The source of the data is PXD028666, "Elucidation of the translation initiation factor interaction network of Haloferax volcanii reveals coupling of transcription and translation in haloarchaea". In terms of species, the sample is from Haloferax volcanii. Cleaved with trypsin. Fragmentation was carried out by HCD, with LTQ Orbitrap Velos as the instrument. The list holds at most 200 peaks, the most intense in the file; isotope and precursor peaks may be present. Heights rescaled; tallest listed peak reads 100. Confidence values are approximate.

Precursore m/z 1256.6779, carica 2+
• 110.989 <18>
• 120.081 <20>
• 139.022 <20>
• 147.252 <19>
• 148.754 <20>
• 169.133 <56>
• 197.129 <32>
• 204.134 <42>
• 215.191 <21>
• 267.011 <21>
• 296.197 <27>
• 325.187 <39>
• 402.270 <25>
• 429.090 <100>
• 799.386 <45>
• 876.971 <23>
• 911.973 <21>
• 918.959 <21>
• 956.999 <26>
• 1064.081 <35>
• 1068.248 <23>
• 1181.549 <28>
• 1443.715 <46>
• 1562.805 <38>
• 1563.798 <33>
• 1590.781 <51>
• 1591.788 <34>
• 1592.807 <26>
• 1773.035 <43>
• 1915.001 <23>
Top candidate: DAIDRIDGLETLMFPLNPVVVGK [90%]
PTMs: none | Error: +0.2 ppm | Explained intensity: 34% | Source protein: Aldo/keto reductase (JK351_04475, A0A8T5CLV1) | Protein positions: 152-174 | Protein's organism: Haloferax volcanii | Measured neutral mass: 2511.341 Da
Annotated peaks: imm F 120.08, y2 204.13, PVV internal 296.20, PLN internal 325.19, y4 402.27, b7 799.39, b13 1443.72, b14 1590.78, b14 iso1 1591.79